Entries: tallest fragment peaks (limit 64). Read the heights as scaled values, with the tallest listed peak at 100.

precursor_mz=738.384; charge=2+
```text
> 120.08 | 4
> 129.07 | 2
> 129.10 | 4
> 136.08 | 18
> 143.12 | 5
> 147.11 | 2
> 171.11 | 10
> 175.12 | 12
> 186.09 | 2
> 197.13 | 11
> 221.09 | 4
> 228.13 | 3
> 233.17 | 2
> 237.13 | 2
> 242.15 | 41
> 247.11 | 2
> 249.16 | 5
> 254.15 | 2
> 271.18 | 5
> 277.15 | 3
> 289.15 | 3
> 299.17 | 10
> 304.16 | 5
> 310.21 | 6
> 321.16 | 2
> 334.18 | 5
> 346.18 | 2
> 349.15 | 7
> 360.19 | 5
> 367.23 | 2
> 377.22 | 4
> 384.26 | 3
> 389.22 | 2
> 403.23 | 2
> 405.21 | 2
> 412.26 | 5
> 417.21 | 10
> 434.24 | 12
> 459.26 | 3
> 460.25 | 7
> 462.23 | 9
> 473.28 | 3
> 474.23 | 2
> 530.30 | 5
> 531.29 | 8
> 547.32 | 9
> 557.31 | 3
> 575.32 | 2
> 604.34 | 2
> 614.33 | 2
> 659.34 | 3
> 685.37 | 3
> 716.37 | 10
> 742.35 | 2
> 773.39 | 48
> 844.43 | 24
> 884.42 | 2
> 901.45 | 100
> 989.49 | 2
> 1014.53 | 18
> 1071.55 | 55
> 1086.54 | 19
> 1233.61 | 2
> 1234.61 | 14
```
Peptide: GALYGLGAGGQAGVER (prob. 99%)
Modifications: none
Formula: C63H102N20O21
Protein match: L-lactate dehydrogenase (cytochrome) (BJF96_g4842, A0A2J8FT97)
Neutral mass: 1474.753 Da
Interpreted peaks:
- 129.07: b2
- 136.08: immonium Y
- 143.12: int. GL-CO
- 171.11: int. GL
- 175.12: y1
- 186.09: int. GQ
- 221.09: int. YG
- 228.13: int. GLG
- 242.15: b3
- 249.16: int. LY-CO
- 277.15: int. LY
- 299.17: int. GLGA
- 304.16: y2
- 334.18: int. LYG
- 377.22: a4
- 403.23: y3
- 405.21: b4
- 434.24: a5
- 460.25: y4
- 462.23: b5
- 531.29: y5
- 547.32: a6
- 557.31: b6-H2O
- 575.32: b6
- 614.33: b7-H2O
- 659.34: y6
- 685.37: b8-H2O
- 716.37: y7
- 773.39: y8
- 844.43: y9
- 884.42: y10-NH3
- 901.45: y10
- 1014.53: y11
- 1071.55: y12
- 1234.61: y13

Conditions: Organism: Verticillium dahliae JR2. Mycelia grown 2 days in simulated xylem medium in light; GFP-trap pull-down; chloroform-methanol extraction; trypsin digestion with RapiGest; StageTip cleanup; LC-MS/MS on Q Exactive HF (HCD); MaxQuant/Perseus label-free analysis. Sample conditions: strain: JR2; material: mycelium; medium: simulated xylem medium; time: 2 days; extract: GFP pull-down eluate. Cleavage enzyme: trypsin. Tandem mass spectra were obtained on Q Exactive HF. The software merged each recognised isotope cluster into one peak at charge 1.